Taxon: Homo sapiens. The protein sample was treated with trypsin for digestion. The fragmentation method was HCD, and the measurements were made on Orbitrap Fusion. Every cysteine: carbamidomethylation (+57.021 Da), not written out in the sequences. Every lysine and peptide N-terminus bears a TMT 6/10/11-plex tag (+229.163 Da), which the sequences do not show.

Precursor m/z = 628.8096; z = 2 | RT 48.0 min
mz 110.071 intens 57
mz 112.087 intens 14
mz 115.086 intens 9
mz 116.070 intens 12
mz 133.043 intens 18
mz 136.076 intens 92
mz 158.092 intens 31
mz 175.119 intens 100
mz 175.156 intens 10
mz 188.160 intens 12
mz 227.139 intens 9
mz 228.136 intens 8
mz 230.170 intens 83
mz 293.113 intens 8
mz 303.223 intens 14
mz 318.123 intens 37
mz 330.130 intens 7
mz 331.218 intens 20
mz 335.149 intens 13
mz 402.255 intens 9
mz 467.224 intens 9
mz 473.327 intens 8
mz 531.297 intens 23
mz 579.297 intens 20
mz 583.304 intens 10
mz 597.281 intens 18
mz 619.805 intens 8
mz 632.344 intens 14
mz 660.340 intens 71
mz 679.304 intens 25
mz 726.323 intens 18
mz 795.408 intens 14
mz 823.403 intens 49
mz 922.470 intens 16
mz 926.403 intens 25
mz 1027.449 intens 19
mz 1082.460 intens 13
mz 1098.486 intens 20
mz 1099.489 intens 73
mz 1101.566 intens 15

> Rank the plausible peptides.
TAEEYVCR
Reliability: high, 99%

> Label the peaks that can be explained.
| m/z | ion |
|---|---|
| 112.087 | imm R-NH3 |
| 133.043 | imm C(cam) |
| 136.076 | imm Y |
| 158.092 | y1-NH3 |
| 175.119 | y1 |
| 230.170 | intact tag |
| 293.113 | int(EY) |
| 303.223 | a1 |
| 318.123 | y2-NH3 |
| 330.130 | int(AEE) |
| 331.218 | b1 |
| 335.149 | y2 |
| 402.255 | b2 |
| 531.297 | b3 |
| 597.281 | y4 |
| 619.805 | parent-H2O²⁺ |
| 632.344 | a4 |
| 660.340 | b4 |
| 726.323 | y5 |
| 795.408 | a5 |
| 823.403 | b5 |
| 922.470 | b6 |
| 926.403 | y7 |

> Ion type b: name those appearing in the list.
b1, b2, b3, b4, b5 and b6.

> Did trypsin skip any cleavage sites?
Missed sites: 0.

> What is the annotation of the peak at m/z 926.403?
m/z 926.403 is due to y7, that is, the last 7 residues (AEEYVCR), charge 1+.

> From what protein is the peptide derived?
Protein-glutamine gamma-glutamyltransferase 2 (TGM2, P21980), residues 499 to 506.